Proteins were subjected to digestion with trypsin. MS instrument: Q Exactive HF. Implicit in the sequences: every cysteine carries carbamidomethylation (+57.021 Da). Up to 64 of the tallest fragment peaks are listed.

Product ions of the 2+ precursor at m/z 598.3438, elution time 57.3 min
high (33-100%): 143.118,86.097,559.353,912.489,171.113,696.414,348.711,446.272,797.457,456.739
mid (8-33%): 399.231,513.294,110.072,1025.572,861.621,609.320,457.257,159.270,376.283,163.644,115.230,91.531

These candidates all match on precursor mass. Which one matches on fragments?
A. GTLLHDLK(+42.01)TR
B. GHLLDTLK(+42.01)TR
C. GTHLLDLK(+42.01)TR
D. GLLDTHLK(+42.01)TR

Best fit: D

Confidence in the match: secure
Assigned peaks: 446.272 is y3, 559.353 is y4, 696.414 is y5, 348.711 is y5++, 797.457 is y6, 912.489 is y7, 1025.572 is y8, 513.294 is y8++, 171.113 is b2, 143.118 is a2, 86.097 is imm(L/I), 110.072 is imm(H)